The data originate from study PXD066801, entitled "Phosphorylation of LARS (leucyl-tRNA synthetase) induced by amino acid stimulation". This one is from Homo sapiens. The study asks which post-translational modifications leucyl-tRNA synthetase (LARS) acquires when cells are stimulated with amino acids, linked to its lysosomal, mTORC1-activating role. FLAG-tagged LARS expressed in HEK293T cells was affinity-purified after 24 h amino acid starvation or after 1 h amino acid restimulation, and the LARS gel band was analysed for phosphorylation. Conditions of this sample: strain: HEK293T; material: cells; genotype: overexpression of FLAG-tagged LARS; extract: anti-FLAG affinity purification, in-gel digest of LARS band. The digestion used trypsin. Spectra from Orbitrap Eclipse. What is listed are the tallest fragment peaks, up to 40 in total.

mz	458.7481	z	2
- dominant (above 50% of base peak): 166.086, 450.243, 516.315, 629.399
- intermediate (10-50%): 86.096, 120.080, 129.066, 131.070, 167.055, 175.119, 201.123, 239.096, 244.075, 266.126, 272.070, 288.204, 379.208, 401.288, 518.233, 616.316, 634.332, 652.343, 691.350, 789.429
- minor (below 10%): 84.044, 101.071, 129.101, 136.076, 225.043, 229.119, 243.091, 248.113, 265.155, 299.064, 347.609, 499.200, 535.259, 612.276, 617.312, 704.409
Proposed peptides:
1. QHLSSVVF (confidence 95%)
Modifications: none
Calculated mass: 915.4814 Da
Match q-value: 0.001
Protein: Eukaryotic translation elongation factor 1 epsilon-1 (EEF1E1, O43324)
Protein positions: 157-164
Measured neutral mass: 915.482 Da
Peptide ends: one end was not made by the enzyme
Annotation:
166.086: y1
120.080: immonium F
634.332: b6-H2O
86.096: immonium L/I
652.343: b6
201.123: internal LS
379.208: b3
266.126: b2
265.155: y2
101.071: a1
535.259: b5-H2O
248.113: b2-H2O
84.044: immonium Q-NH3